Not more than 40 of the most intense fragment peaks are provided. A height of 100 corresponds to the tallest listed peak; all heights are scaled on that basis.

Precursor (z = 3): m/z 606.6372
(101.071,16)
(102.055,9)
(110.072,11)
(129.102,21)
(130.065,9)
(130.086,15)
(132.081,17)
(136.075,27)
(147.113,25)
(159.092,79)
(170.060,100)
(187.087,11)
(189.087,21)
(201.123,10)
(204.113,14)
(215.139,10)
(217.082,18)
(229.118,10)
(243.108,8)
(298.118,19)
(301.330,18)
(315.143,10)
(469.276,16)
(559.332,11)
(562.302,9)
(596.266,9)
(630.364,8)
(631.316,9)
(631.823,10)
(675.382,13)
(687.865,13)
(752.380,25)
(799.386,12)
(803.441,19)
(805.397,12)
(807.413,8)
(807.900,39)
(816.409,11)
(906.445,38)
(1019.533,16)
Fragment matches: y1 +K = 147.113, y4 +RQQ = 559.332, y6 +MD = 805.397, y7 +T = 906.445, y8 +L = 1019.533, y10++ +NQ = 631.316, y11++ +L = 687.865, y12++ +E = 752.380, y13++ +Q = 816.409, b2 +WQ = 315.143, b6 = 799.386, y1-H2O = 129.102, y1-NH3 = 130.086, y13-H2O++ = 807.413, y13-NH3++ = 807.900, b2-NH3 = 298.118, int LT = 215.139, int NQ = 243.108, int LNQL = 469.276, Q immonium = 101.071, E immonium = 102.055, W immonium = 159.092, y10++ isotope = 631.823
Peptide: WQELNQLTMDRQQK (confidence 99%)
Mods: none | Molecular formula: C77H124N24O25S | Monoisotopic mass: 1816.8890 Da | Error: +0.4 ppm | Bonds covered: 9 of 13 | Organism: Mus musculus | Neutral mass: 1816.890 Da | Order taken from the database: N5-Q6, M9-D10, R11-Q13

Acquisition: Source species: Mus musculus. The sample: strain: C57BL/10J; extract: SDS lysate, MED FASP LysC and trypsin digest. Digest: trypsin. Precursors were fragmented using HCD; instrument: Q Exactive HF.